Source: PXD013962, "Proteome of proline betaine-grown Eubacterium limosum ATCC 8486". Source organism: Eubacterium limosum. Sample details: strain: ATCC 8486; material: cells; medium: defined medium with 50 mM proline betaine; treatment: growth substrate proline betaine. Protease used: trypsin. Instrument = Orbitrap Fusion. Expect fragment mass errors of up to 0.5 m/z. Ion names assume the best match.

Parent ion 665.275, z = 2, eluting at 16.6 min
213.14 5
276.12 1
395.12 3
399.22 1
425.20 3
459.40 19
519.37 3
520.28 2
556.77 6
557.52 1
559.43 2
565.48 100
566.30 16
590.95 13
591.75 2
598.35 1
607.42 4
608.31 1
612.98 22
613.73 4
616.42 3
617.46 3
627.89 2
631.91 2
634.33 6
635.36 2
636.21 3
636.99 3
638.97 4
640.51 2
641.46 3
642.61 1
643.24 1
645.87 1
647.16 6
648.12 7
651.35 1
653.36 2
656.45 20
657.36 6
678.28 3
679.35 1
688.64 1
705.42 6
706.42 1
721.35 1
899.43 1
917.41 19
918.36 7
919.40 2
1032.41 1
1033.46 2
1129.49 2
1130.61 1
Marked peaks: y4 = 519.37; y5 = 634.33; y6 = 705.42; y8 = 917.41; y8++ = 459.40; y10 = 1129.49; y10++ = 565.48; y5-H2O = 616.42; b4-H2O = 395.12; b6-H2O = 607.42; b7-H2O = 678.28; precursor-H2O++ = 656.45; b6-H2O iso1 = 608.31; y5 iso1 = 635.36; b7-H2O iso1 = 679.35; y6 iso1 = 706.42; y8 iso1 = 918.36; y10 iso1 = 1130.61
Match: EAPDPDADENEK (99%)
Chemical formula: C53H80N14O26
Calculated mass: 1328.5368 Da
Explained intensity: 60%
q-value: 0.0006
Measured neutral mass: 1328.535 Da
Residues whose order the peaks leave open: E1-A2, P3-D4, P5-D6, E9-K12